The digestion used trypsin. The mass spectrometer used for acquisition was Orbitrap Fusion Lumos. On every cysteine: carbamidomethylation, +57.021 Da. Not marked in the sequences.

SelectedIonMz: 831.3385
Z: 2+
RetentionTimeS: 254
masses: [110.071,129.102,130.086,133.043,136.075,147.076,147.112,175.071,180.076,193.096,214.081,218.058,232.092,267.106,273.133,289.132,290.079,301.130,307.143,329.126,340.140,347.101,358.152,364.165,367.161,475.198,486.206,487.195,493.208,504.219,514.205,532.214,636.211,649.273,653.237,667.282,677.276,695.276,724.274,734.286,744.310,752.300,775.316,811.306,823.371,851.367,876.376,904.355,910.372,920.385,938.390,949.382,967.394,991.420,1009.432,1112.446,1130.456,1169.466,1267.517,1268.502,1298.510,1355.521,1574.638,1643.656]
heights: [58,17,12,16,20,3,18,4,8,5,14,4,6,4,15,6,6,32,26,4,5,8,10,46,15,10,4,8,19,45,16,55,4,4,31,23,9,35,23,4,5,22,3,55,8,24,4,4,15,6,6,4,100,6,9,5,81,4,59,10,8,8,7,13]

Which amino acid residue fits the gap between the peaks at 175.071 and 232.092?
Gap of 57.021 observed, consistent with residue mass 57.021 for glycine (G).

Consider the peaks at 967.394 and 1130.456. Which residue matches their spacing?
The step is 163.062; tyrosine (Y) has residue mass 163.063 and matches it.

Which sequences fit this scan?
SSGYHYGVSACEGCK
P(correct): 0.99

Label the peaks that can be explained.
110.071: immonium H; 129.102: y1-H2O; 130.086: y1-NH3; 133.043: immonium C(cam); 136.075: immonium Y; 147.076: a2; 147.112: y1; 175.071: b2; 214.081: b3-H2O; 218.058: internal GC; 232.092: b3; 273.133: internal YH-CO; 289.132: y2-H2O; 290.079: internal CE; 301.130: internal YH; 307.143: y2; 347.101: internal CEG; 358.152: internal GYH; 364.165: y3; 475.198: y4-H2O; 493.208: y4; 504.219: a5; 514.205: b5-H2O; 532.214: b5; 636.211: y5-NH3; 653.237: y5; 667.282: a6; 695.276: b6; 724.274: y6; 734.286: b7-H2O; 744.310: y13++; 752.300: b7; 811.306: y7; 823.371: a8; 851.367: b8; 910.372: y8; 920.385: b9-H2O; 938.390: b9; 949.382: y9-H2O; 967.394: y9; 991.420: b10-H2O; 1009.432: b10; 1112.446: y10-H2O; 1130.456: y10; 1169.466: b11; 1267.517: y11; 1298.510: b12; 1355.521: b13; 1574.638: y14